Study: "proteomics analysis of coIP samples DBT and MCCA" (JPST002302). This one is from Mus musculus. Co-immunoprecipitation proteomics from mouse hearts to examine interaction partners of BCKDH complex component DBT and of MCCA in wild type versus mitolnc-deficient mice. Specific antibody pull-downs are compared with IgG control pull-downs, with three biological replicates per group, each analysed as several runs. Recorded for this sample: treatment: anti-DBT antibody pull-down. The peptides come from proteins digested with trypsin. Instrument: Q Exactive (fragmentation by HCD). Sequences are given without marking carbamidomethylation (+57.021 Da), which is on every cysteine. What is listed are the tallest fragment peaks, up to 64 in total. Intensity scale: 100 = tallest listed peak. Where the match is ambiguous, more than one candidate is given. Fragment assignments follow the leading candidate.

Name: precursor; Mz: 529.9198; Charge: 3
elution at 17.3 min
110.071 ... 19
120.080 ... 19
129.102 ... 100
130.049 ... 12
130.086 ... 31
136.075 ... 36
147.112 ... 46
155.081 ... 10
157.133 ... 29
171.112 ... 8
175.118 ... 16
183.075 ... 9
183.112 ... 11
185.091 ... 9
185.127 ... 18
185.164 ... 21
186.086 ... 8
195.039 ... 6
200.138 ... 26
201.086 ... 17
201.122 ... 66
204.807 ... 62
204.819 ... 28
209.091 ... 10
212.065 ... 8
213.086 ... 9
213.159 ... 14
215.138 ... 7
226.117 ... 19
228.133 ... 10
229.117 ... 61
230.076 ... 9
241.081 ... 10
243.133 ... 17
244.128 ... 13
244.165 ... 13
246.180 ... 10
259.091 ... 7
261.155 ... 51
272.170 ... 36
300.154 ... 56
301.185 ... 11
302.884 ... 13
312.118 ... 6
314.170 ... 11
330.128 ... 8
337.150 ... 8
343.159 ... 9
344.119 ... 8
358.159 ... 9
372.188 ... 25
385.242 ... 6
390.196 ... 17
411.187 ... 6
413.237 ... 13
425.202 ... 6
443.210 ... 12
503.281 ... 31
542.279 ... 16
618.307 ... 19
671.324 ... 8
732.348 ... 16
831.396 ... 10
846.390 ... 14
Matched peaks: 147.112: y1 +K; 261.155: y2 +N; 390.196: y3 +E; 503.281: y4 +L; 618.307: y5 +D; 732.348: y6 +N; 846.390: y7 +N; 229.117: b2 +VQ[Deamidated]; 300.154: b3 +A; 413.237: b4 +L; 542.279: b5 +E; 671.324: b6 +E; 129.102: y1-H2O; 130.086: y1-NH3; 244.128: y2-NH3; 372.188: y3-H2O; 201.122: a2; 385.242: a4; 312.118: int EEA-H2O; 314.170: int Q[Deamidated]AL; 330.128: int EEA; 343.159: int NDL; 344.119: int NND; 358.159: int DLE; 443.210: int Q[Deamidated]ALE
Rank 1: VQ[Deamidated]ALEEANNDLENK - 98%
Modified residues: deamidation on Q2
Chemical formula: C65H106N18O28
Explained intensity: 52%
Bonds covered: 12 of 13
From protein: Keratin, type I cytoskeletal 9 (KRT9, P35527)
Residues: 171-184
Organism: Homo sapiens
Observed mass: 1586.738 Da